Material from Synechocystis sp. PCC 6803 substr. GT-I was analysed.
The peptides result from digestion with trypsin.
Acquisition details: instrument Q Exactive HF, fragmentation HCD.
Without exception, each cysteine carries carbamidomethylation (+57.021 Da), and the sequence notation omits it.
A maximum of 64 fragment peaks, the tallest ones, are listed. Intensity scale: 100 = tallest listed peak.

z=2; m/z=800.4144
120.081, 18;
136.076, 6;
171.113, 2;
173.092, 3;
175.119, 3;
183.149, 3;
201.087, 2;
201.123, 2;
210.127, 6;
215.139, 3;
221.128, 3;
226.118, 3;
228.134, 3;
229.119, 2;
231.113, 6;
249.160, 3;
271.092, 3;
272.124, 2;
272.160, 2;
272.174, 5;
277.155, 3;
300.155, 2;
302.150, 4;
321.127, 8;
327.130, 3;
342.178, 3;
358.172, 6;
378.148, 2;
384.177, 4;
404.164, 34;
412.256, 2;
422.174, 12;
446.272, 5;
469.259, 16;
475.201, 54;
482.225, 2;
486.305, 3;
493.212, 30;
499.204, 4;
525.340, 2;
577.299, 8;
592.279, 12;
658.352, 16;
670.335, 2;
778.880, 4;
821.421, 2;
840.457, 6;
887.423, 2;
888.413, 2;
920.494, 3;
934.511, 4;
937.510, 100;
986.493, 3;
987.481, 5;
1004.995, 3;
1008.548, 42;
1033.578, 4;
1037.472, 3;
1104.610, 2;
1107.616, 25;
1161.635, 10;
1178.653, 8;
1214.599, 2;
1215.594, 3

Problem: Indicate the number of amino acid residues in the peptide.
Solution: 14 amino acid residues.

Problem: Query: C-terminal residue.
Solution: Arginine (R)

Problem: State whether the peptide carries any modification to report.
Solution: Yes, it carries acetylation on the N-terminus.

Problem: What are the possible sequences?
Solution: (ac)-MFTAVAPPQETLPR, probability 99%

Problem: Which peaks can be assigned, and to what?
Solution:
  175.119 y1
  272.174 y2
  486.305 y4
  840.457 y7
  937.510 y8
  469.259 y8²⁺
  1008.548 y9
  1107.616 y10
  1178.653 y11
  321.127 b2
  422.174 b3
  493.212 b4
  592.279 b5
  1161.635 y11-NH3
  404.164 b3-H2O
  475.201 b4-H2O
  171.113 int AV
  173.092 int TA
  215.139 int TL
  226.118 int PQ
  272.160 int TAV
  120.081 imm(F)

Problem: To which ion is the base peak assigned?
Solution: m/z 937.510 is due to y8, that is, the last 8 residues (PPQETLPR), charge 1+.

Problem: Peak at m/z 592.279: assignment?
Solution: m/z 592.279 is b5: the first 5 residues (MFTAV), charge 1+.